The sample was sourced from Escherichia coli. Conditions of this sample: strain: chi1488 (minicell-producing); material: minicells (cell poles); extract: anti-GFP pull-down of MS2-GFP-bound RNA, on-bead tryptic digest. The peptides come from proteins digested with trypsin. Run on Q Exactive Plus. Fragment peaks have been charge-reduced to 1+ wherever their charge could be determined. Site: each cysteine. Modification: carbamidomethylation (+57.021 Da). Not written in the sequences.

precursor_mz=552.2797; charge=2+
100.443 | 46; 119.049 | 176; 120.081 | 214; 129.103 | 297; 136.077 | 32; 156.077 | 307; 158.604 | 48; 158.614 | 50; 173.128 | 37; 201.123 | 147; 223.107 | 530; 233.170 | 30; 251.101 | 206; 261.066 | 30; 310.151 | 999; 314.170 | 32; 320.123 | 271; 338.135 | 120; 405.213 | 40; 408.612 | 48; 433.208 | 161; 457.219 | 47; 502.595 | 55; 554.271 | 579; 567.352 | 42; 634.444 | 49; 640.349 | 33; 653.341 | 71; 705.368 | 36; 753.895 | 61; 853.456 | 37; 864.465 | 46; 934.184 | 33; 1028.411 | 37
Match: SYSLVPFPGH
Certainty: secure, 99%
Explained intensity: 76% | Cleavages seen: 7 of 9 | Protein match: Adenine phosphoribosyltransferase (apt, Q8XD48) | Precursor neutral mass: 1102.545 Da | Peptide ends: one end was not made by the enzyme
Peak assignments:
100.443 | 46 "unknown"; 119.049 | 176 "unknown"; 120.081 | 214 "Imm-F"; 129.103 | 297 "unknown"; 136.077 | 32 "Imm-Y"; 156.077 | 307 "y1"; 158.604 | 48 "unknown"; 158.614 | 50 "unknown"; 173.128 | 37 "internal SL-CO"; 201.123 | 147 "internal SL"; 223.107 | 530 "a2"; 233.170 | 30 "unknown"; 251.101 | 206 "b2"; 261.066 | 30 "unknown"; 310.151 | 999 "y3"; 314.170 | 32 "unknown"; 320.123 | 271 "b3-H2O"; 338.135 | 120 "b3"; 405.213 | 40 "unknown"; 408.612 | 48 "unknown"; 433.208 | 161 "b4-H2O"; 457.219 | 47 "y4"; 502.595 | 55 "unknown"; 554.271 | 579 "y5"; 567.352 | 42 "unknown"; 634.444 | 49 "unknown"; 640.349 | 33 "unknown"; 653.341 | 71 "y6"; 705.368 | 36 "unknown"; 753.895 | 61 "unknown"; 853.456 | 37 "y8"; 864.465 | 46 "unknown"; 934.184 | 33 "unknown"; 1028.411 | 37 "unknown"